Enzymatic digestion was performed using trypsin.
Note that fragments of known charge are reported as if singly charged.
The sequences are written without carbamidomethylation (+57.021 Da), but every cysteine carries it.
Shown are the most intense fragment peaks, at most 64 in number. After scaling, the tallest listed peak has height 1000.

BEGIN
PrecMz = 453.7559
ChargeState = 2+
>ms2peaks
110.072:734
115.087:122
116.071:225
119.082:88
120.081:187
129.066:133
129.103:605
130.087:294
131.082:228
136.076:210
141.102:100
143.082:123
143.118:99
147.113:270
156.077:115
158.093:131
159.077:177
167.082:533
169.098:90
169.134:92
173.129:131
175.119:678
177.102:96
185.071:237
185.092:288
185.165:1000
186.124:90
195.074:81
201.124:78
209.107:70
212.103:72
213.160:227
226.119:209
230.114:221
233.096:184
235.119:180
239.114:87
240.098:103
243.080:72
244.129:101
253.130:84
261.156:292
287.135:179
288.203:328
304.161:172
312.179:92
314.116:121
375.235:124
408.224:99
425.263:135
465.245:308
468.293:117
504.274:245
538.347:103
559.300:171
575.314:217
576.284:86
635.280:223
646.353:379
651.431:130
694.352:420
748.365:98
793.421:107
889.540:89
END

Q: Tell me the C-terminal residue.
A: Residue: lysine (K).

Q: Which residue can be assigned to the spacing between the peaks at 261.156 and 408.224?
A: The distance between the peaks is 147.068, which fits the residue mass of phenylalanine (F), 147.068.

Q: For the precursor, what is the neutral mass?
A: 905.497 Da, obtained as 2 × (m/z − 1.00728).

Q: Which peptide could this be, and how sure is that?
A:
  IVTQGFNK 99%

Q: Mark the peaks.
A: 120.081 F immonium | 129.103 y1-H2O | 130.087 y1-NH3 | 147.113 y1 | 185.165 a2 | 213.160 b2 | 244.129 y2-NH3 | 261.156 y2 | 287.135 int TQG | 408.224 y3 | 465.245 y4 | 576.284 y5-NH3 | 646.353 b6 | 694.352 y6 | 793.421 y7

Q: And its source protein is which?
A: Hyccin-like (LOC118267324, A0A9R0E695, Spodoptera frugiperda), residues 226 to 233 (shared; other genes: 2).

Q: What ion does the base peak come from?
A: m/z 185.165 corresponds to a2, i.e. the first 2 residues (IV), charge 1+, minus CO.

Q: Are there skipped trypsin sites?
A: The peptide contains none.